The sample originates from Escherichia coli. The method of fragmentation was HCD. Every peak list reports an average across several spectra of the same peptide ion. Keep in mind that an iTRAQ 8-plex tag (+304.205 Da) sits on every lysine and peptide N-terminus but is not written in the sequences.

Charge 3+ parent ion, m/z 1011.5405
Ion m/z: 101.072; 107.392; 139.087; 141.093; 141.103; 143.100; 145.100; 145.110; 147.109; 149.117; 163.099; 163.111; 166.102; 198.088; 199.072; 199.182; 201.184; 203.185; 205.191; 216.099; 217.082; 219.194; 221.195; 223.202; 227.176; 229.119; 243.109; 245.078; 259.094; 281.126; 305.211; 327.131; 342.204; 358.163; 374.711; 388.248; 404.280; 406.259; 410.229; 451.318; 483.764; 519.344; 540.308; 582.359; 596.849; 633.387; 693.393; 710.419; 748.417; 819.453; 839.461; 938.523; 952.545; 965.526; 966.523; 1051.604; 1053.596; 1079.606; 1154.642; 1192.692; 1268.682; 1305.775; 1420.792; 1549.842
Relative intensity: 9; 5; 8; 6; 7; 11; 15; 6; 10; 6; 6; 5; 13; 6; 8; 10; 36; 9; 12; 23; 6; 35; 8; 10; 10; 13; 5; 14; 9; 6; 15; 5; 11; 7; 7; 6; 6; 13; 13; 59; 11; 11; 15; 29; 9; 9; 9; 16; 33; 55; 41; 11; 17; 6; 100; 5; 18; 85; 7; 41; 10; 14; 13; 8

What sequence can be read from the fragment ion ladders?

The 3+ precursor ion, m/z 1011.5405, has neutral mass 3031.600 Da.

The y series is read from the C-terminus and starts from water plus a proton (19.018):
y1 451.318: +432.300 = K(+304.21)
y2 582.359: +131.041 = M
y3 710.419: +128.060 = Q
y4 839.461: +129.042 = E
y5 952.545: +113.084 = L/I
y6 1053.596: +101.051 = T
y7 1154.642: +101.046 = T
y8 1268.682: +114.040 = N
Gap from the last y ion to MH+: 1763.92 = an unassigned stretch

The b ladder begins at 1.007 (a proton) and is read from the N-terminus:
b1 406.259: +405.252 = T with the terminal +304.21
b2 519.344: +113.085 = L/I
b3 633.387: +114.043 = N
b4 748.417: +115.030 = D
b5 819.453: +71.036 = A
b6 966.523: +147.070 = F
b7 1079.606: +113.083 = L/I
b8 1192.692: +113.086 = L/I
b9 1305.775: +113.083 = L/I
b10 1420.792: +115.017 = D
b11 1549.842: +129.050 = E

Given the precursor mass, the b ion at 1549.842 and the y ion at 1268.682 break bonds that are 215.09 apart: perhaps N + T, or Q + S (order unknown)

These steps get as far as TLNDAFLLLDE<gap 215.09>NTTLEQMK, leaving the gaps open. Any L could be I.

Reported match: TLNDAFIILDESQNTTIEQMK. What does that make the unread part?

SQ weighs 215.091, for the gap of 215.09.
Its calculated mass is 3031.600 Da, and the precursor gives 3031.600.

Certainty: confident, 99%
Annotation:
- 101.072: immonium Q
- 198.088: SQ-H2O internal
- 199.072: ES-H2O internal
- 199.182: II-CO internal
- 216.099: SQ internal
- 217.082: ES internal
- 227.176: II internal
- 229.119: LD internal
- 243.109: QN internal
- 245.078: DE internal
- 305.211: cleaved tag
- 342.204: ILD internal
- 358.163: LDE internal
- 406.259: b1
- 451.318: y1
- 519.344: b2
- 582.359: y2
- 633.387: b3
- 693.393: y3-NH3
- 710.419: y3
- 748.417: b4
- 819.453: b5
- 839.461: y4
- 938.523: a6
- 952.545: y5
- 966.523: b6
- 1051.604: a7
- 1053.596: y6
- 1079.606: b7
- 1154.642: y7
- 1192.692: b8
- 1268.682: y8
- 1305.775: b9
- 1420.792: b10
- 1549.842: b11